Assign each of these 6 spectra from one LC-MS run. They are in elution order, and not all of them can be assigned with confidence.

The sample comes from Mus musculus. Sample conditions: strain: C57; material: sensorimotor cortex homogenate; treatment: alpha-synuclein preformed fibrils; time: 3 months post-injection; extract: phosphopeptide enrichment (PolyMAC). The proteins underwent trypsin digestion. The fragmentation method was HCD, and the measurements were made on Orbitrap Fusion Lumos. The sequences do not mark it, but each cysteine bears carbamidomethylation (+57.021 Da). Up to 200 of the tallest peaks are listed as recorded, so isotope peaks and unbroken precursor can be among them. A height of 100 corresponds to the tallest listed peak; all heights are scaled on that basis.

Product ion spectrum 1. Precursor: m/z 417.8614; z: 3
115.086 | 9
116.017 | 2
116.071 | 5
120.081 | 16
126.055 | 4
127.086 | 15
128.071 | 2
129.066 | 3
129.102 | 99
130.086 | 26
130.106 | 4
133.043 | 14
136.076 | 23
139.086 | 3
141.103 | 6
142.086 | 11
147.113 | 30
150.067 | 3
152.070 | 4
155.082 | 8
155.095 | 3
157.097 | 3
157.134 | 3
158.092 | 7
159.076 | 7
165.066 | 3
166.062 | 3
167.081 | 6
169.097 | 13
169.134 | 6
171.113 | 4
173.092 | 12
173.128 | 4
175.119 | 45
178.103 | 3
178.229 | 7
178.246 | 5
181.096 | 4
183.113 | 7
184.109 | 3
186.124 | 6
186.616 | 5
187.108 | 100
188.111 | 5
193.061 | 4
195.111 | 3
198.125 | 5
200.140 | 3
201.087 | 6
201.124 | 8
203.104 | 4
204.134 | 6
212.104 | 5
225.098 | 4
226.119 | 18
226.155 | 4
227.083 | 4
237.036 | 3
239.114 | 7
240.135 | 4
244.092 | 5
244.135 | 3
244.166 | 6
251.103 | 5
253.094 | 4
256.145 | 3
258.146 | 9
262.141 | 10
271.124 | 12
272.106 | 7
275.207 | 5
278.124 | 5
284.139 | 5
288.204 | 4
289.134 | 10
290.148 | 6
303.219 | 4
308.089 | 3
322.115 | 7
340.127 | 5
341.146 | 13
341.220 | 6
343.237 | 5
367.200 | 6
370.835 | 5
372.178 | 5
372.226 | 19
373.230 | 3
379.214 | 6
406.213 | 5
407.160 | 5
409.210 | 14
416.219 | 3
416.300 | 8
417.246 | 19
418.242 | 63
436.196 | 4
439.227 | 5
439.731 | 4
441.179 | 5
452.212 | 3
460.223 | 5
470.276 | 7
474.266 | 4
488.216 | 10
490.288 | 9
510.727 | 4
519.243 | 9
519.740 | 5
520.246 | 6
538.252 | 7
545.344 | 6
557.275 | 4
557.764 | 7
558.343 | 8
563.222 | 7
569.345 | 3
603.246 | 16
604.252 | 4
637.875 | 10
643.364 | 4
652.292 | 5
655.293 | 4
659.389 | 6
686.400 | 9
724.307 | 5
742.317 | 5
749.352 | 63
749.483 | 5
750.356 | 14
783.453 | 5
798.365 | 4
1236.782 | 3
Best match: DVCKPNEFDK
ID confidence: 0.99
Peak assignments:
| m/z | ion |
|---|---|
| 120.081 | Imm-F |
| 129.102 | y(1)-H2O |
| 130.086 | y(1)-NH3 |
| 130.106 | y(1)-H2O+i |
| 133.043 | Imm-C(cam) |
| 147.113 | y(1) |
| 187.108 | a(2) |
| 188.111 | a(2)+i |
| 244.135 | y(2)-H2O |
| 262.141 | y(2) |
| 341.146 | PNE internal |
| 409.210 | y(3) |
| 439.227 | y(7)^2 |
| 439.731 | y(7)^2+i |
| 488.216 | PNEF internal |
| 510.727 | y(8)-NH3^2 |
| 519.243 | y(8)^2 |
| 519.740 | y(8)^2+i |
| 520.246 | y(8)^2+2i |
| 538.252 | y(4) |
| 603.246 | PNEFD internal |
| 604.252 | PNEFD internal+i |
| 652.292 | y(5) |
| 749.352 | y(6) |
| 750.356 | y(6)+i |

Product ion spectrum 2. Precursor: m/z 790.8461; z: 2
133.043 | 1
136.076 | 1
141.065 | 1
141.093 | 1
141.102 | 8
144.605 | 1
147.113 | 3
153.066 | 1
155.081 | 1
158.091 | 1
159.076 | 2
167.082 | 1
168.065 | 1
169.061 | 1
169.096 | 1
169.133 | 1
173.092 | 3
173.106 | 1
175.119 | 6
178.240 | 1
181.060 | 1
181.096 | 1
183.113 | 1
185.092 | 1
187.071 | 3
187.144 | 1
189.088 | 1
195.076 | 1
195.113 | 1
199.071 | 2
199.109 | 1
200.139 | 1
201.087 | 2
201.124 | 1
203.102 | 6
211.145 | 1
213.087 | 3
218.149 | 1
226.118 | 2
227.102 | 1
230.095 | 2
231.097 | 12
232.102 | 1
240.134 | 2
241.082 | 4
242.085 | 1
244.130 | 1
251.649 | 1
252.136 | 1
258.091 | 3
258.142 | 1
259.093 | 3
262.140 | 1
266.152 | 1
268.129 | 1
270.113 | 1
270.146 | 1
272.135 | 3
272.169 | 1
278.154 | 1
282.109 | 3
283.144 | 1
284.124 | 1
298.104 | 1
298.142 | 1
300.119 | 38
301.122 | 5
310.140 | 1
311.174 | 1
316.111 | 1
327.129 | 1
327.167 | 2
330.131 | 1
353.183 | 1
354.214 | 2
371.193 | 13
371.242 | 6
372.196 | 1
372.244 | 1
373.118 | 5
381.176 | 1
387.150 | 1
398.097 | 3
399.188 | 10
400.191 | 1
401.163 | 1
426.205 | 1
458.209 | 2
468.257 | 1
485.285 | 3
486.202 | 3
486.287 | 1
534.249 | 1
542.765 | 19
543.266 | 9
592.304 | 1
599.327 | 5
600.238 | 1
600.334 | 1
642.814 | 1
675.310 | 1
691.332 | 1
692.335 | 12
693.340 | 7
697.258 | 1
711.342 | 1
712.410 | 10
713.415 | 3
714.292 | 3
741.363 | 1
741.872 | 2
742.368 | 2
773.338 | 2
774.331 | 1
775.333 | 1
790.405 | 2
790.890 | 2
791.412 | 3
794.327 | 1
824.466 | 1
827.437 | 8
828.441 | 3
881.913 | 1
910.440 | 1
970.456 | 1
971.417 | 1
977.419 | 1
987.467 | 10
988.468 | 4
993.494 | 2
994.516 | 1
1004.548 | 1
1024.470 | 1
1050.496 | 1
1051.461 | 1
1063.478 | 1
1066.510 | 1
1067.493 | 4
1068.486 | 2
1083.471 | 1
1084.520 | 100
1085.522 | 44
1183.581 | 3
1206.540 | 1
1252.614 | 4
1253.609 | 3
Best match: TES[Phospho]VPCDINNPVR
ID confidence: 0.99
Peak assignments:
| m/z | ion |
|---|---|
| 133.043 | Imm-C(cam) |
| 158.091 | y(1)-NH3 |
| 175.119 | y(1) |
| 203.102 | a(2) |
| 213.087 | b(2)-H2O |
| 230.095 | PC-CO internal |
| 231.097 | b(2) |
| 232.102 | b(2)+i |
| 258.091 | PC internal |
| 300.119 | b(3)-H3PO4 |
| 301.122 | b(3)-H3PO4+i |
| 311.174 | NPV internal |
| 354.214 | y(3)-NH3 |
| 371.242 | y(3) |
| 372.244 | y(3)+i |
| 373.118 | PCD internal |
| 398.097 | b(3) |
| 399.188 | b(4)-H3PO4 |
| 400.191 | b(4)-H3PO4+i |
| 468.257 | y(4)-NH3 |
| 485.285 | y(4) |
| 486.202 | PCDI internal |
| 486.287 | y(4)+i |
| 534.249 | y(9)-NH3^2 |
| 542.765 | y(9)^2 |
| 543.266 | y(9)^2+i |
| 592.304 | y(10)^2 |
| 599.327 | y(5) |
| 600.334 | y(5)+i |
| 691.332 | y(12)-H3PO4^2 |
| 712.410 | y(6) |
| 713.415 | y(6)+i |
| 714.292 | PCDINN internal |
| 827.437 | y(7) |
| 828.441 | y(7)+i |
| 987.467 | y(8) |
| 988.468 | y(8)+i |
| 1066.510 | y(9)-H2O |
| 1067.493 | y(9)-NH3 |
| 1084.520 | y(9) |
| 1085.522 | y(9)+i |
| 1183.581 | y(10) |
| 1252.614 | y(11)-H3PO4 |
| 1253.609 | y(11)-H3PO4+i |

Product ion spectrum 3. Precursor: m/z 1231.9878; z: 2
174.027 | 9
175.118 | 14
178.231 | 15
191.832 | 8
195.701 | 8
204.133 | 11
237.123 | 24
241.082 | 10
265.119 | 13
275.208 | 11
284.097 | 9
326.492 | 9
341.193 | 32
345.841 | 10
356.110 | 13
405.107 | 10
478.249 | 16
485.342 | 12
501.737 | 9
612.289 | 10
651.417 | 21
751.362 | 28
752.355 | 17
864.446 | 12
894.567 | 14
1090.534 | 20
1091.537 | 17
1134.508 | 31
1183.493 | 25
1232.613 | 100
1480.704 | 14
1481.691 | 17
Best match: TYSECEDGTYS[Phospho]PEISWHHGK
ID confidence: 0.80
Competing matches: TYSECEDGT[Phospho]YSPEISWHHGK 0.05
Peak assignments under the best match:
| m/z | ion |
|---|---|
| 204.133 | y(2) |
| 237.123 | a(2) |
| 265.119 | b(2) |
| 341.193 | y(3) |
| 405.107 | CED internal |
| 478.249 | y(4) |
| 751.362 | y(6) |
| 864.446 | y(7) |
| 1090.534 | y(9) |
| 1091.537 | y(9)+i |
| 1480.704 | y(13)-H3PO4 |

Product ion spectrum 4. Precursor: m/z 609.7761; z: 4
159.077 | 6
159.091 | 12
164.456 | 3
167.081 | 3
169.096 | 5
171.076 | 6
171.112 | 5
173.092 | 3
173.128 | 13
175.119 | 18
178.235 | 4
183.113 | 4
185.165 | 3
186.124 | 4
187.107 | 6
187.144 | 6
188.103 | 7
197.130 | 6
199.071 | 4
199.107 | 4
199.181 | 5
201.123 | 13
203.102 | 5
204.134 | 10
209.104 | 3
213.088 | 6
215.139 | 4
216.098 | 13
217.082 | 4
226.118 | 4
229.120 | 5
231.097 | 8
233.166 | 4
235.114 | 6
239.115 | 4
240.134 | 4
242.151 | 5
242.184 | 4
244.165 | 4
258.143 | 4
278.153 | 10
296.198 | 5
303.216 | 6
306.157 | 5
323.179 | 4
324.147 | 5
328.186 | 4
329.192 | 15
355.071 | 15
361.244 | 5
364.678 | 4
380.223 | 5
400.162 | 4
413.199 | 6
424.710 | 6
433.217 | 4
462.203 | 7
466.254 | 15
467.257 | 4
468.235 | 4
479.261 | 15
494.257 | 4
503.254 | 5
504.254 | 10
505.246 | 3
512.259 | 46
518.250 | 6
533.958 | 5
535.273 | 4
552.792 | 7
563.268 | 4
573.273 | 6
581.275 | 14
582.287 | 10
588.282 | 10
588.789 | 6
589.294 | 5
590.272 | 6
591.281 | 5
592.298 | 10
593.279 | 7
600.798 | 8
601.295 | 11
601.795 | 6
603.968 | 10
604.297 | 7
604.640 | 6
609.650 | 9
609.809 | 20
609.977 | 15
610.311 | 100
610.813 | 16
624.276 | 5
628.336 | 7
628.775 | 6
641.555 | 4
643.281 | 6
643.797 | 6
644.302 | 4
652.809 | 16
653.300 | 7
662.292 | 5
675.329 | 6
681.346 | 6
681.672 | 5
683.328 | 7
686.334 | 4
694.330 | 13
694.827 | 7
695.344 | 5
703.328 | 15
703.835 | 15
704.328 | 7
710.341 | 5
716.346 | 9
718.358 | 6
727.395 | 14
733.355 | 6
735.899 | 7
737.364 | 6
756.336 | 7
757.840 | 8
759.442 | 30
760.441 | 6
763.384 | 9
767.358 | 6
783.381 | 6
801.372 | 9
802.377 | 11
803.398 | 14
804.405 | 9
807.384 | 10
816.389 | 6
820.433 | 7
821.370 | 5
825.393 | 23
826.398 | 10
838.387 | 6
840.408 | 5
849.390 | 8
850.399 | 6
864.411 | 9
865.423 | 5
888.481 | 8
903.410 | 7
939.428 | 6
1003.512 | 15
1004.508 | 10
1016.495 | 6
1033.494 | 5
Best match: APHWTS[Phospho]ASLTEAAAHPHSPEMK
ID confidence: 0.45
Competing matches: APHWTSAS[Phospho]LTEAAAHPHSPEMK 0.25; APHWTSASLT[Phospho]EAAAHPHSPEMK 0.15; APHWT[Phospho]SASLTEAAAHPHSPEMK 0.10
Peak assignments under the best match:
| m/z | ion |
|---|---|
| 159.091 | Imm-W |
| 169.096 | b(2) |
| 278.153 | y(2) |
| 306.157 | b(3) |
| 364.678 | y(6)^2 |
| 413.199 | y(7)^2 |
| 504.254 | y(4) |
| 573.273 | y(5)-H2O |
| 582.287 | b(11)-H3PO4^2 |
| 588.282 | y(11)^2 |
| 588.789 | y(11)^2+i |
| 589.294 | y(11)^2+2i |
| 593.279 | b(5) |
| 643.797 | y(12)-H2O^2 |
| 644.302 | y(12)-H2O^2+i |
| 652.809 | y(12)^2 |
| 662.292 | b(6)-H3PO4 |
| 694.330 | y(13)-H2O^2 |
| 694.827 | y(13)-H2O^2+i |
| 703.328 | y(13)^2 |
| 703.835 | y(13)^2+i |
| 710.341 | y(6)-H2O |
| 733.355 | b(7)-H3PO4 |
| 803.398 | y(15)^2 |
| 807.384 | y(7)-H2O |
| 825.393 | y(7) |
| 826.398 | y(7)+i |
| 1033.494 | y(9) |

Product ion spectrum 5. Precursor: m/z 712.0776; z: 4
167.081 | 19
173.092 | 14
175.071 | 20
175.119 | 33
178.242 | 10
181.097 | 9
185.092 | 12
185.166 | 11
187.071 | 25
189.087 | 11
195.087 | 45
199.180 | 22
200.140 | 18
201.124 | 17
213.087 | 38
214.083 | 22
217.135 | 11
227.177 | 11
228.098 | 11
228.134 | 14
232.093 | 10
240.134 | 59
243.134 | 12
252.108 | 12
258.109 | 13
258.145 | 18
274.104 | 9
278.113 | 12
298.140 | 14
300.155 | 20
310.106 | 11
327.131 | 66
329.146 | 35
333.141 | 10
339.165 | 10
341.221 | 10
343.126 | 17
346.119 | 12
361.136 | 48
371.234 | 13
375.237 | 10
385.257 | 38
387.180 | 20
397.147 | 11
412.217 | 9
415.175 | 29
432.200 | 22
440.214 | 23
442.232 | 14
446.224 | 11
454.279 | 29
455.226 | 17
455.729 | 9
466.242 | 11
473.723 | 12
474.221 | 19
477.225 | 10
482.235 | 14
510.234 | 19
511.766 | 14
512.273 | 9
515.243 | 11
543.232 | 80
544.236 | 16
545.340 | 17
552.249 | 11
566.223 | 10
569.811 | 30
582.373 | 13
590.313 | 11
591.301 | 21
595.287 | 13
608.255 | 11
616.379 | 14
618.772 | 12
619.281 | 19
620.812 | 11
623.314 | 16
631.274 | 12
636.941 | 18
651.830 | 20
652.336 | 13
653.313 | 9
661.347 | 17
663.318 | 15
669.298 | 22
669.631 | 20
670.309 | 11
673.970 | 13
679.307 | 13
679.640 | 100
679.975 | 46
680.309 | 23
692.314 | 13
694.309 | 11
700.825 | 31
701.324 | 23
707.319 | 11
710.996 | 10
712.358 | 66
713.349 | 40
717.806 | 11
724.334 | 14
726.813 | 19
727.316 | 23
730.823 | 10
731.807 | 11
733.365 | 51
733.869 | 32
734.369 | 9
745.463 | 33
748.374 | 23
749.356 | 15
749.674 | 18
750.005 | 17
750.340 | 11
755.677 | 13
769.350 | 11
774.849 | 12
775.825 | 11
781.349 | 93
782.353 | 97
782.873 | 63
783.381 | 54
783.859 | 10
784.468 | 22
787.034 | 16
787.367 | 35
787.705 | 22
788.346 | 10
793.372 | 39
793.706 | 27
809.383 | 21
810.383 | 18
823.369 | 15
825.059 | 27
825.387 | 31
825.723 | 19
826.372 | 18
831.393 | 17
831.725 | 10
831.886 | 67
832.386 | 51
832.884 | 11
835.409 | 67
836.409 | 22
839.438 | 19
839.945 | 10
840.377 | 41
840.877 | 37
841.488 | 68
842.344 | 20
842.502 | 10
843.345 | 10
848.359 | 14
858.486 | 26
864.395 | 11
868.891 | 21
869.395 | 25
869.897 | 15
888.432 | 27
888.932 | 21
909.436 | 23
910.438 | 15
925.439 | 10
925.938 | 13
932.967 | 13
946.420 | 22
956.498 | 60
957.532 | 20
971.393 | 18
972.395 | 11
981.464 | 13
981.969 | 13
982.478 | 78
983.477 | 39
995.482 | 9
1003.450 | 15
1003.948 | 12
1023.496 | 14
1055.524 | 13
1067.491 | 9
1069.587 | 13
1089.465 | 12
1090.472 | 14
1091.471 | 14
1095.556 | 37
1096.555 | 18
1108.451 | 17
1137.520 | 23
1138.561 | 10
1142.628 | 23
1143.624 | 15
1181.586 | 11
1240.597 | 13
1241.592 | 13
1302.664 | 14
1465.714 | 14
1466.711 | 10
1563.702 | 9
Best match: GSIILDSGHLS[Phospho]TASSSDDLKGEEGSFR
ID confidence: 0.20
Competing matches: GSIILDSGHLSTAS[Phospho]SSDDLKGEEGSFR 0.20; GSIILDS[Phospho]GHLSTASSSDDLKGEEGSFR 0.15; GSIILDSGHLST[Phospho]ASSSDDLKGEEGSFR 0.15
Peak assignments under the best match:
| m/z | ion |
|---|---|
| 175.119 | y(1) |
| 240.134 | b(3)-H2O |
| 258.145 | b(3) |
| 298.140 | y(5)^2 |
| 371.234 | b(4) |
| 446.224 | y(8)-H2O^2 |
| 455.226 | y(8)^2 |
| 455.729 | y(8)^2+i |
| 466.242 | y(4) |
| 511.766 | y(9)^2 |
| 595.287 | y(5) |
| 661.347 | b(14)-H3PO4^2 |
| 724.334 | y(6) |
| 748.374 | b(16)-H3PO4^2 |
| 781.349 | y(7) |
| 783.859 | y(15)-H2O^2 |
| 788.346 | b(16)-H2O^2 |
| 909.436 | y(8) |
| 910.438 | y(8)+i |

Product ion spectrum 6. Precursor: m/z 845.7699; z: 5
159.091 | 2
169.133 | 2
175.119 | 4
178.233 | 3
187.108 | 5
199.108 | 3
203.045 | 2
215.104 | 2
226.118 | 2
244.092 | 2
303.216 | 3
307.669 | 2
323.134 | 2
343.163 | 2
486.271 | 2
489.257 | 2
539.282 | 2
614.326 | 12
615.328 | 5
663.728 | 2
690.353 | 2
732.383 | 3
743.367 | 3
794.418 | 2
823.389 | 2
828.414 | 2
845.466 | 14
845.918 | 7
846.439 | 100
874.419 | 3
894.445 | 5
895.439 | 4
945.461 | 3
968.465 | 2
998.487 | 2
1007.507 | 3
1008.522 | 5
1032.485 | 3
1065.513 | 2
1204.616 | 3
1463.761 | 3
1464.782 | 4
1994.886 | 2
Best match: DVAGAS[Phospho]WGNVSGEEEEEEDGPAVLVEQLTDSAMEPTGPSR
ID confidence: 0.25
Competing matches: DVAGASWGNVS[Phospho]GEEEEEEDGPAVLVEQLTDSAMEPTGPSR 0.15; DVAGASWGNVSGEEEEEEDGPAVLVEQLT[Phospho]DSAMEPTGPSR 0.15
Peak assignments under the best match:
| m/z | ion |
|---|---|
| 159.091 | Imm-W |
| 175.119 | y(1) |
| 187.108 | a(2) |
| 215.104 | b(2) |
| 226.118 | GPA internal |
| 307.669 | y(6)^2 |
| 343.163 | b(4) |
| 614.326 | y(6) |
| 615.328 | y(6)+i |
| 743.367 | y(7) |
| 874.419 | y(8) |
| 945.461 | y(9) |
| 1032.485 | y(10) |